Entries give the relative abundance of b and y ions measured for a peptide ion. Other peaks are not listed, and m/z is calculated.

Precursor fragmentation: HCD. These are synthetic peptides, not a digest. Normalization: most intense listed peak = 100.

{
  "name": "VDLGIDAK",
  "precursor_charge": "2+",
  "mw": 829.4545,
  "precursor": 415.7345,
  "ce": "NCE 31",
  "peaks": [[147.113, 26, "y1"], [215.103, 61, "b2"], [218.150, 52, "y2"], [308.687, 4, "y6^2"], [328.187, 3, "b3"], [333.177, 38, "y3"], [446.261, 12, "y4"], [503.282, 82, "y5"], [616.366, 97, "y6"], [731.393, 100, "y7"]]
}

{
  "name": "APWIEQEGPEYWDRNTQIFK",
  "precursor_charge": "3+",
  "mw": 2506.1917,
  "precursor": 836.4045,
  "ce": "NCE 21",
  "peaks": [[147.113, 5, "y1"], [169.097, 21, "b2"], [294.181, 8, "y2"], [355.176, 36, "b3"], [453.761, 9, "y7^2"], [468.261, 29, "b4"], [597.303, 15, "b5"], [604.315, 2, "y9^2"], [685.846, 10, "y10^2"], [725.362, 9, "b6"], [798.894, 13, "y12^2"], [827.405, 85, "y13^2"], [854.404, 17, "b7"], [891.926, 31, "y14^2"], [906.516, 2, "y7"], [911.426, 5, "b8"], [955.955, 40, "y15^2"], [1020.477, 100, "y16^2"], [1050.974, 3, "b17^2"], [1077.019, 56, "y17^2"], [1107.516, 6, "b18^2"], [1170.058, 46, "y18^2"], [1871.835, 2, "b15"]]
}

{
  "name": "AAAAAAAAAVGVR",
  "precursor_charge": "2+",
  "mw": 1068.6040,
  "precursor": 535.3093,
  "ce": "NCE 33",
  "peaks": [[143.081, 52, "b2"], [175.119, 13, "y1"], [214.119, 100, "b3"], [274.187, 4, "y2"], [285.156, 75, "b4"], [322.198, 1, "y7^2"], [331.209, 17, "y3"], [356.193, 51, "b5"], [357.716, 1, "y8^2"], [393.235, 1, "y9^2"], [427.230, 29, "b6"], [428.754, 1, "y10^2"], [430.277, 16, "y4"], [498.267, 13, "b7"], [501.314, 31, "y5"], [569.304, 6, "b8"], [572.352, 55, "y6"], [640.341, 2, "b9"], [643.389, 83, "y7"], [714.426, 98, "y8"], [785.463, 81, "y9"], [856.500, 32, "y10"], [927.537, 15, "y11"]]
}

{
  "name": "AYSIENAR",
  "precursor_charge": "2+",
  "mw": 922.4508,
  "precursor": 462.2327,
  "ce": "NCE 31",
  "peaks": [[175.119, 4, "y1"], [235.108, 15, "b2"], [246.156, 4, "y2"], [301.666, 1, "y5^2"], [322.140, 5, "b3"], [345.182, 1, "y6^2"], [360.199, 9, "y3"], [426.714, 1, "y7^2"], [489.242, 32, "y4"], [602.326, 20, "y5"], [689.358, 100, "y6"], [852.421, 4, "y7"]]
}

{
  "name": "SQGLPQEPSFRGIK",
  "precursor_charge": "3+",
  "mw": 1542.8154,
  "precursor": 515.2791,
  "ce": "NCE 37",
  "peaks": [[147.113, 6, "y1"], [216.098, 32, "b2"], [273.119, 37, "b3"], [317.218, 3, "y3"], [386.203, 3, "b4"], [402.740, 11, "y7^2"], [473.319, 2, "y4"], [531.291, 4, "y9^2"], [579.817, 46, "y10^2"], [620.388, 2, "y5"], [707.420, 10, "y6"], [804.473, 100, "y7"], [933.515, 38, "y8"], [1061.574, 14, "y9"], [1158.627, 8, "y10"]]
}

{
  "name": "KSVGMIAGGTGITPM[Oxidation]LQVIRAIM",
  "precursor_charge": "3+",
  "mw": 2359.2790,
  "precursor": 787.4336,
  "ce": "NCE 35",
  "peaks": [[150.058, 39, "y1"], [216.134, 5, "b2"], [263.142, 15, "y2"], [315.203, 10, "b3"], [372.224, 5, "b4"], [490.281, 53, "y4"], [503.265, 23, "b5"], [587.318, 33, "b13^2"], [594.336, 100, "y10^2"], [603.365, 62, "y5"], [616.349, 27, "b6"], [687.386, 33, "b7"], [702.433, 61, "y6"], [801.429, 13, "b9"], [830.492, 76, "y7"], [902.476, 15, "b10"], [943.576, 77, "y8"], [959.498, 73, "b11"], [1049.579, 14, "b21^2"], [1072.582, 41, "b12"], [1090.611, 16, "y9"], [1173.630, 51, "b13"], [1187.664, 59, "y10"], [1288.712, 12, "y11"]]
}

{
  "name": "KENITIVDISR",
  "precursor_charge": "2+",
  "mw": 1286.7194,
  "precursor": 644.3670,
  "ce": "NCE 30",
  "peaks": [[175.119, 11, "y1"], [258.145, 13, "b2"], [262.151, 6, "y2"], [372.188, 11, "b3"], [375.235, 47, "y3"], [485.272, 19, "b4"], [490.262, 16, "y4"], [580.320, 1, "y10^2"], [586.320, 6, "b5"], [589.330, 34, "y5"], [699.404, 7, "b6"], [702.414, 32, "y6"], [798.472, 3, "b7"], [803.462, 100, "y7"], [913.499, 11, "b8"], [916.546, 22, "y8"], [1026.583, 1, "b9"], [1030.589, 55, "y9"], [1113.615, 1, "b10"], [1159.632, 40, "y10"]]
}

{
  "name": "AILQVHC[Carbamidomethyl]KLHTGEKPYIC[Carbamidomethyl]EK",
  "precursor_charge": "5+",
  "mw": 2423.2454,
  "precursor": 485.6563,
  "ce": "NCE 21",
  "peaks": [[147.113, 3, "y1"], [185.128, 100, "b2"], [298.213, 4, "b3"], [405.197, 16, "y6^2"], [408.869, 2, "y10^3"], [436.186, 2, "y3"], [454.555, 4, "y11^3"], [492.250, 3, "y12^3"], [549.270, 3, "y4"], [562.276, 4, "y9^2"], [588.292, 10, "y14^3"], [612.800, 9, "y10^2"], [633.978, 16, "y15^3"], [667.001, 31, "y16^3"], [681.330, 4, "y11^2"], [709.687, 7, "y17^3"], [747.382, 2, "y18^3"], [809.386, 3, "y6"]]
}

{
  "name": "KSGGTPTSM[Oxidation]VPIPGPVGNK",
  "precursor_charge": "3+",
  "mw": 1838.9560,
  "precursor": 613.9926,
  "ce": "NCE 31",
  "peaks": [[147.113, 2, "y1"], [315.166, 1, "b7^2"], [318.177, 4, "y3"], [334.690, 16, "y7^2"], [431.225, 6, "b5"], [432.200, 3, "b9^2"], [439.758, 1, "y9^2"], [481.734, 3, "b10^2"], [514.298, 9, "y5"], [528.278, 1, "b6"], [530.261, 3, "b11^2"], [571.320, 6, "y6"], [629.325, 6, "b7"], [668.373, 100, "y7"], [716.357, 6, "b8"], [781.457, 3, "y8"], [863.393, 24, "b9"], [878.509, 39, "y9"], [962.461, 20, "b10"], [1172.598, 1, "b12"]]
}